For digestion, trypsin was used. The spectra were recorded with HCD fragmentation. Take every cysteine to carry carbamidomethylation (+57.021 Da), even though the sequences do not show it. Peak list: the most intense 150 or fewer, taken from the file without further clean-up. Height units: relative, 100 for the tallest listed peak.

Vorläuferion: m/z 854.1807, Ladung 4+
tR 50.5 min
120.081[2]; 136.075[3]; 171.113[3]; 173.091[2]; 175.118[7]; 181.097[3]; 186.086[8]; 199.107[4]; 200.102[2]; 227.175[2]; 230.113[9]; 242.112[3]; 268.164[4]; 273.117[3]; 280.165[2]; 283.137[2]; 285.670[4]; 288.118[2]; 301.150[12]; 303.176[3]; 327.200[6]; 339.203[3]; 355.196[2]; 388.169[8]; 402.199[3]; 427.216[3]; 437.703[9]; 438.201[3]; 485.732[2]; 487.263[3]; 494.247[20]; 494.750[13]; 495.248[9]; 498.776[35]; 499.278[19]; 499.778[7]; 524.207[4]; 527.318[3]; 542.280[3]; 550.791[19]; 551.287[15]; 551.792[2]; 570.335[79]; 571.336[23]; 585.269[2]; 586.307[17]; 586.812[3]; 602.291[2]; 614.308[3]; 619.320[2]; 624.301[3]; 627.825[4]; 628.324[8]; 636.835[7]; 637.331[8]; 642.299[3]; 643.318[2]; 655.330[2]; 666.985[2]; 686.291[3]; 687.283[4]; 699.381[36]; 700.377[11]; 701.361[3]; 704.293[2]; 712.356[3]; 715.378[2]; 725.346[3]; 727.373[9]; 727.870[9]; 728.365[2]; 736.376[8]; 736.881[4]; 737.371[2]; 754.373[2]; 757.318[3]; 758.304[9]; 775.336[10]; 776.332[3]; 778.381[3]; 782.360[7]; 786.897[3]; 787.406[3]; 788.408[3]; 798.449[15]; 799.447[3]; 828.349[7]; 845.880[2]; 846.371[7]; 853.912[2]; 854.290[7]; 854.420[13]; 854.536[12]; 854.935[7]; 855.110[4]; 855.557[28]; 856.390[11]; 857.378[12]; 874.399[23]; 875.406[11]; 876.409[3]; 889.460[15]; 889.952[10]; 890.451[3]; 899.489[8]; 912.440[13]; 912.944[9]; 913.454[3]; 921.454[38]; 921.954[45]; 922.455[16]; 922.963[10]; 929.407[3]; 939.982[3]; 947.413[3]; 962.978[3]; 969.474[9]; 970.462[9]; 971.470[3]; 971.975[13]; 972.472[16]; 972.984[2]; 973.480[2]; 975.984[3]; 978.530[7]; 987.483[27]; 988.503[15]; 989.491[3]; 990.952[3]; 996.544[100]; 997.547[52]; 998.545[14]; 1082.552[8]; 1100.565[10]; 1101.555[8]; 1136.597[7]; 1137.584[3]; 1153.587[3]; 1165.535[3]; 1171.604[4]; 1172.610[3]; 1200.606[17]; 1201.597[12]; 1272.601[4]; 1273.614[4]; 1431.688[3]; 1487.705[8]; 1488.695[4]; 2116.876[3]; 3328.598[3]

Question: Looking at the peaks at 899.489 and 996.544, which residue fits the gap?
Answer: Taking the difference yields 97.055, in agreement with proline (P), residue mass 97.053.

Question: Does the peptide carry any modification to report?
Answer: Yes. On the peptide: oxidation on M25.

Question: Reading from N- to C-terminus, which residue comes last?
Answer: Arginine, symbol R.

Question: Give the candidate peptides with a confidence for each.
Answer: QGSPNGYAVLLATQATPSGLGTEGM(+15.99)PTVEPGLQR
ID confidence: firm, 99%

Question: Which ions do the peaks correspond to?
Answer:
ion	m/z
imm(Y)	136.075
internal-AV	171.113
internal-AT	173.091
y1	175.118
internal-TP-H2O	181.097
b2	186.086
internal-TP	199.107
internal-QA	200.102
internal-LL	227.175
internal-TQ	230.113
internal-GSP	242.112
internal-PGL	268.164
b3	273.117
internal-ATQ-H2O	283.137
y5 2+	285.670
internal-GTE	288.118
internal-ATQ	301.150
y2	303.176
internal-PSGL	355.196
internal-TQAT	402.199
internal-PTVE	427.216
y9 2+	498.776
y9 2+ 13C	499.278
y9 2+ 13C2	499.778
b6-NH3	524.207
y5	570.335
y5 13C	571.336
internal-PNGYAV	602.291
b7-H2O	686.291
y6	699.381
b7	704.293
b8-H2O	757.318
b8-NH3	758.304
b8	775.336
b8 13C	776.332
y7	798.449
y7 13C	799.447
b9-H2O	856.390
b9-NH3	857.378
b9	874.399
b9 13C	875.406
b9 13C2	876.409
y18-CH4SO 2+	889.460
y8	899.489
y18-H2O 2+	912.440
y18-H2O 2+ 13C	912.944
y18-H2O 2+ 13C2	913.454
y18 2+	921.454
y18 2+ 13C	921.954
y18 2+ 13C2	922.455
y18 2+ 13C3	922.963
y19-CH4SO 2+	939.982
y19-H2O 2+	962.978
b10-H2O	969.474
b10-NH3	970.462
b10-NH3 13C	971.470
y19 2+	971.975
y19 2+ 13C	972.472
y9-H2O	978.530
b10	987.483
y9	996.544
y9 13C	997.547
y9 13C2	998.545
b11-H2O	1082.552
b11	1100.565
y11-CH4SO	1136.597
b12-H2O	1153.587
b12	1171.604
b12 13C	1172.610
y11	1200.606
y14	1487.705